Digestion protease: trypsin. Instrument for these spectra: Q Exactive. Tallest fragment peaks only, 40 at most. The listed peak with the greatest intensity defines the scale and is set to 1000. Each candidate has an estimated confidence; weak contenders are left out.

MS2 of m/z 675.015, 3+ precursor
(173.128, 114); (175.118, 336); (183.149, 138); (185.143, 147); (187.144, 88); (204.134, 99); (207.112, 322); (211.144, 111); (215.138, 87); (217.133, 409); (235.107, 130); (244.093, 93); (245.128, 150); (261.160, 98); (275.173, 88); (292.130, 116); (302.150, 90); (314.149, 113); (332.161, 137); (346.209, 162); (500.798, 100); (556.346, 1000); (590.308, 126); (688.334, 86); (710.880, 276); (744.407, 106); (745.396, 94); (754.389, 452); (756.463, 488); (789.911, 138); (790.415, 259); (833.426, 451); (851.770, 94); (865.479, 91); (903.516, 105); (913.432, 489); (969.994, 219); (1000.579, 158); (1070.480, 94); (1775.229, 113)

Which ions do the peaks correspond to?
204.134 = y2; 275.173 = y3; 346.209 = y4; 556.346 = y6; 756.463 = y8; 903.516 = y9; 1000.579 = y10; 500.798 = y10++; 744.407 = y16++; 235.107 = b2; 292.130 = b3; 207.112 = a2; 302.150 = GPF internal; 314.149 = PFS-H2O internal; 332.161 = PFS internal

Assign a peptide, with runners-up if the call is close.
AYGPFGNTGGTPFSLPIAAGK - 99%

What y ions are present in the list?
y2, y3, y4, y6, y8, y9, y10 and y16.